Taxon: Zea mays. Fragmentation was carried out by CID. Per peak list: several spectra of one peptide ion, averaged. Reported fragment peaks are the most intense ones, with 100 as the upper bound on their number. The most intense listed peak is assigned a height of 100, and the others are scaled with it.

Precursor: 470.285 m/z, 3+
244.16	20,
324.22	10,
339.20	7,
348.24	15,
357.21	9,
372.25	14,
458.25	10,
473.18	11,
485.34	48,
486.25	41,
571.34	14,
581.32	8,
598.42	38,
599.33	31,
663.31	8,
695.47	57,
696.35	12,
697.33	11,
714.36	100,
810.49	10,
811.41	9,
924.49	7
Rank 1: KLN(+0.98)ELDPLLKPK
P(correct): 0.99
Theoretical neutral mass: 1407.8337 Da
Residues whose order the peaks leave open: K1-N3, P11-K12
Ion assignments:
y2	244.16
int(PLL)	324.22
b3-H2O	339.20
y6²⁺	348.24
b3	357.21
y3	372.25
a4	458.25
int(N(+0.98)ELD)	473.18
y4	485.34
b4	486.25
a5	571.34
b5-H2O	581.32
y5	598.42
b5	599.33
y6	695.47
b6-H2O	696.35
b6-NH3	697.33
b6	714.36
y7	810.49
b7	811.41
b8	924.49